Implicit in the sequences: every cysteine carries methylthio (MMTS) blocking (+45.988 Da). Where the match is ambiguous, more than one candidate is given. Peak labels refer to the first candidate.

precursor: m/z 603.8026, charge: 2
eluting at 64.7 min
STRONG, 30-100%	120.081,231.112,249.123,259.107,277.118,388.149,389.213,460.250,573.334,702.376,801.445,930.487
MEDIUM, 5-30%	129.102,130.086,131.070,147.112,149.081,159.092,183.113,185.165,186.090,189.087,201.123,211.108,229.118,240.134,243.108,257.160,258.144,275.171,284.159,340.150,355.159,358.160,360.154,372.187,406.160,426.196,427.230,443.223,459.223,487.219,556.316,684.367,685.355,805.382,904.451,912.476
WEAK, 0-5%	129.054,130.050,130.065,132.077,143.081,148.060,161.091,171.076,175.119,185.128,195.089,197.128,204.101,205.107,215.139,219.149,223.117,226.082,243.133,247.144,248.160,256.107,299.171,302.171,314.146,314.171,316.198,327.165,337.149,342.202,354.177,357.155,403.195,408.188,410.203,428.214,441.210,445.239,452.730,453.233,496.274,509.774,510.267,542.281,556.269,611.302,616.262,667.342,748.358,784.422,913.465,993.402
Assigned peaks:
147.112 → y1
275.171 → y2
389.213 → y3
460.250 → y4
573.334 → y5
702.376 → y6
801.445 → y7
930.487 → y8
277.118 → b2
406.160 → b3
129.102 → y1-H2O
130.086 → y1-NH3
257.160 → y2-H2O
258.144 → y2-NH3
372.187 → y3-NH3
443.223 → y4-NH3
684.367 → y6-H2O
685.355 → y6-NH3
784.422 → y7-NH3
912.476 → y8-H2O
913.465 → y8-NH3
259.107 → b2-H2O
388.149 → b3-H2O
487.219 → b4-H2O
616.262 → b5-H2O
249.123 → a2
185.128 → int. LA
201.123 → int. EV-CO
211.108 → int. EV-H2O
215.139 → int. EL-CO
229.118 → int. EV
243.108 → int. NQ
243.133 → int. EL
299.171 → int. LAN
314.146 → int. ANQ
314.171 → int. ELA
340.150 → int. EVE-H2O
342.202 → int. VEL
358.160 → int. EVE
427.230 → int. LANQ
428.214 → int. ELAN
120.081 → Imm-F
Best hit: EFEVELANQK (prob. 99%)
Mods: none | Elemental formula: C53H83N13O19 | Calculated monoisotopic mass: 1205.5928 Da | Cleavages seen: 8 of 9

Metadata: The sample was obtained from Marchantia polymorpha. The proteins were cleaved with trypsin. The mass spectrometer used was Orbitrap Exploris 480, with HCD as the fragmentation method.